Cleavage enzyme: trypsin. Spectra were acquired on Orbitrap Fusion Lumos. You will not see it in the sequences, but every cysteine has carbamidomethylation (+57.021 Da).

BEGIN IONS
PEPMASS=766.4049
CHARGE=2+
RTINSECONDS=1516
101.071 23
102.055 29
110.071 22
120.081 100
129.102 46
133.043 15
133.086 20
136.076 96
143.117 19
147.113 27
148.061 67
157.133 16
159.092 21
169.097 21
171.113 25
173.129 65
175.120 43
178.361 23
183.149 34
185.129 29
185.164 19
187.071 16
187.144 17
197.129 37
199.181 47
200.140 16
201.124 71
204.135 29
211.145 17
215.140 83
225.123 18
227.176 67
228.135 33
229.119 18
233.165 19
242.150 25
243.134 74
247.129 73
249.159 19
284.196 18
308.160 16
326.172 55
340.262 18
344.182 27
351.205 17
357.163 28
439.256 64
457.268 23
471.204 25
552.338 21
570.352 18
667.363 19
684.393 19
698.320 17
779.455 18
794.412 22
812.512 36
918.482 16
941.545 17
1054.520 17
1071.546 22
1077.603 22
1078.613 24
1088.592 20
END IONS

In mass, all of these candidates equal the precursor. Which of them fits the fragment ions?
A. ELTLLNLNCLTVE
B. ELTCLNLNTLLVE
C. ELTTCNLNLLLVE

Option A. Tally of matched b and y ions: 8 for A, 4 for B and 4 for C.

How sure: 99%
What each peak is: 148.061 [y1], 247.129 [y2], 243.134 [b2], 344.182 [b3], 457.268 [b4], 570.352 [b5], 684.393 [b6], 1071.546 [b9], 229.119 [y2-H2O], 225.123 [b2-H2O], 326.172 [b3-H2O], 439.256 [b4-H2O], 552.338 [b5-H2O], 667.363 [b6-NH3], 1054.520 [b9-NH3], 102.055 [a1], 215.140 [a2], 133.043 [immonium C(cam)]